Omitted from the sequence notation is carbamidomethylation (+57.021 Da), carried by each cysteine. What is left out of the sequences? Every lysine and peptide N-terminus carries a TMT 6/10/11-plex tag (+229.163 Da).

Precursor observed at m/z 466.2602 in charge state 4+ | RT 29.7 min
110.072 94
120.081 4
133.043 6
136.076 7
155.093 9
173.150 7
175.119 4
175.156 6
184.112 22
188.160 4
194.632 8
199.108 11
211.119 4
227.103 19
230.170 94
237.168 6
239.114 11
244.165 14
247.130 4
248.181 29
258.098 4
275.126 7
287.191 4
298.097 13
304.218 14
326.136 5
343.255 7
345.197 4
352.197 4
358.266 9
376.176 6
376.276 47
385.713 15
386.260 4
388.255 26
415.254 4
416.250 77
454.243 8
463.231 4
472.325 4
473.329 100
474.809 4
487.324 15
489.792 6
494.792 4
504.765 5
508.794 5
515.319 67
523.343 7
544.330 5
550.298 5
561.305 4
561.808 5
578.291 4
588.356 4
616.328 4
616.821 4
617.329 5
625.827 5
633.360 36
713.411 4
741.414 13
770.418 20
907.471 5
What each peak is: y1 376.276; y2 473.329; y2 2+ 237.168; y3 633.360; y4 770.418; y4 2+ 385.713; y5 907.471; y5 2+ 454.243; y6 2+ 504.765; y7 2+ 561.305; y8 2+ 625.827; b1 416.250; b2 515.319; b4 741.414; y1-H2O 358.266; y3-NH3 616.328; y8-H2O 2+ 616.821; a1 388.255; a2 487.324; internal PE-CO 199.108; internal TH-CO 211.119; internal PE 227.103; internal TH 239.114; internal HH-CO 247.130; internal HH 275.126; internal HC 298.097; internal ITH 352.197; internal THH 376.176; internal PEITH 578.291; imm(H) 110.072; imm(C(cam)) 133.043; intact tag 230.170; y7 2+ isotope 561.808
Top candidate: WVPEITHHCPK
Posterior probability: 99%
Precursor mass error: +2.3 ppm; Intensity explained: 77%; Cleavages seen: 10 of 10; Taxon: Homo sapiens; Observed mass: 1861.012 Da; Order not fixed by the main ion series: none

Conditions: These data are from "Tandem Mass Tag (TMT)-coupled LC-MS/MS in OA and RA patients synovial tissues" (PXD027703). Sample species: Homo sapiens. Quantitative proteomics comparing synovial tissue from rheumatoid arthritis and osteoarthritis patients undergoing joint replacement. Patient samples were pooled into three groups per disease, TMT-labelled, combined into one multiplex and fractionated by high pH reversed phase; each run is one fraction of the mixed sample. Sample conditions: run type: fraction series; material: synovial tissue; mixed groups: rheumatoid arthritis pools and osteoarthritis pools; extract: high pH reversed-phase peptide fraction. enzyme=trypsin. Mass spectrometer Q Exactive, fragmentation HCD.